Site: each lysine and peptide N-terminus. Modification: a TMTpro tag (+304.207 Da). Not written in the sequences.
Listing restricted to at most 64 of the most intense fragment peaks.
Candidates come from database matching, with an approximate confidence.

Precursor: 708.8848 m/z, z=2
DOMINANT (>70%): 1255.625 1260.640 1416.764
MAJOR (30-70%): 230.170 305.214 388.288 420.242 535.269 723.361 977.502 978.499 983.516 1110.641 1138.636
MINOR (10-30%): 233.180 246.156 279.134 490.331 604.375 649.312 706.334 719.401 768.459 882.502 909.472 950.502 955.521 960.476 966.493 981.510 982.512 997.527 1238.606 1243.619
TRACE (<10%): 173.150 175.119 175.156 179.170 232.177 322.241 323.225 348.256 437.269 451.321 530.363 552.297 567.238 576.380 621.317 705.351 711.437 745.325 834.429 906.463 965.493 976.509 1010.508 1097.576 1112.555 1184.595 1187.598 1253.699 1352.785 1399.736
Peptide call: DDNGKPY
Estimated probability: 0.95
Competing matches: -
Error: +0.6 ppm
Matched intensity: 37%
Bonds covered: 5 of 6
Order taken from the database: P6-Y7
Assigned peaks:
m/z 279.134: y2
m/z 305.214: cleaved tag
m/z 420.242: b1
m/z 535.269: b2
m/z 604.375: int(NGK)
m/z 621.317: a3
m/z 649.312: b3
m/z 706.334: b4
m/z 711.437: y3
m/z 719.401: int(DNGK)
m/z 768.459: y4
m/z 882.502: y5
m/z 997.527: y6
m/z 1110.641: a5
m/z 1138.636: b5
m/z 1416.764: prec

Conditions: Species sampled: Homo sapiens. enzyme=trypsin. Acquired on Q Exactive HF-X. The software merged each recognised isotope cluster into one peak at charge 1.